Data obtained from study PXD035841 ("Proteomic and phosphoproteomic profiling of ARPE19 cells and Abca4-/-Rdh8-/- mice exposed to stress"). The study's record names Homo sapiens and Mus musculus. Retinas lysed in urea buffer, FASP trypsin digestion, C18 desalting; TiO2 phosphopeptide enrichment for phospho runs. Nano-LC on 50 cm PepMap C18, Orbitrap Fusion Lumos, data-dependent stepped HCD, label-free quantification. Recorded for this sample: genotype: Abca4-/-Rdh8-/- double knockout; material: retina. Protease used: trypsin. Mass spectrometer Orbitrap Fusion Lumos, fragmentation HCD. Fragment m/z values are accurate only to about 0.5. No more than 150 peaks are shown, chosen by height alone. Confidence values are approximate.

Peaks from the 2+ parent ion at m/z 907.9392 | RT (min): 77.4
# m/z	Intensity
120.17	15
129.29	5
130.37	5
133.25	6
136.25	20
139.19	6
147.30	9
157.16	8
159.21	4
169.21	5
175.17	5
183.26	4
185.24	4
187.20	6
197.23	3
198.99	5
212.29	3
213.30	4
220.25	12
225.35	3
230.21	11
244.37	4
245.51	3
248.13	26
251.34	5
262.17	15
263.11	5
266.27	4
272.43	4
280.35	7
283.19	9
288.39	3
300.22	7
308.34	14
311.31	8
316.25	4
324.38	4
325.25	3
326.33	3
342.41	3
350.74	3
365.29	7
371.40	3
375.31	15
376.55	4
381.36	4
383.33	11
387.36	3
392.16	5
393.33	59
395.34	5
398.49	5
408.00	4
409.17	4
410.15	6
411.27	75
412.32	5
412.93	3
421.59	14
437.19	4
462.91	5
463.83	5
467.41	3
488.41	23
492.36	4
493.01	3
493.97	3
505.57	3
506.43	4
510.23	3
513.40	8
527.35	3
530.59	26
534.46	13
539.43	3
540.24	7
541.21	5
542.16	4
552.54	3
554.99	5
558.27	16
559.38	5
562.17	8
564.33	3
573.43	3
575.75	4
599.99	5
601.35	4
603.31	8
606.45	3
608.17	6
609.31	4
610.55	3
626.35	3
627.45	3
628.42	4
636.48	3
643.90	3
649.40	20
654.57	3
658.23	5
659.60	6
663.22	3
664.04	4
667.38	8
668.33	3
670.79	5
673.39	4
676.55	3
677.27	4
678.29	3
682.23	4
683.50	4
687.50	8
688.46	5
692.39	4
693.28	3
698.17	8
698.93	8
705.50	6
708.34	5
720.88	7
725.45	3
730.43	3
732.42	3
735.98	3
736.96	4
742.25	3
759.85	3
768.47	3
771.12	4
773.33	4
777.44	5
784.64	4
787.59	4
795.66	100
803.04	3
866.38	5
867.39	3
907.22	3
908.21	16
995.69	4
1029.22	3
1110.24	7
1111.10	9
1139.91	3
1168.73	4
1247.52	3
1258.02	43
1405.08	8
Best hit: C(cam)SYFFDEAPPILLDK
Certainty: confident
Chemical formula: C85H123N17O25S
Calculated monoisotopic mass: 1813.8597 Da
Mass error: +2.3 ppm
Matched intensity: 44%
Bond coverage: 11 of 14
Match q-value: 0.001
Taxon: Mus musculus
Cleavage: one end was not made by the enzyme
Order taken from the database: C1-S2, E7-A8
Fragment assignments: y7 = 795.66; b3 = 411.27; b3-18 = 393.33; y11 = 1258.02; b2 = 248.13; y4 = 488.41; immonium Y = 136.25; b4 = 558.27; y2 = 262.17; y3 = 375.31; immonium F = 120.17; a2 = 220.25; b2-18 = 230.21; a3 = 383.33; y1 = 147.30; y12 = 1405.08; b5-18 = 687.50; b4-18 = 540.24; b5 = 705.50; b4 isotope = 559.38; b3 isotope = 412.32; y9 = 995.69; y5 = 601.35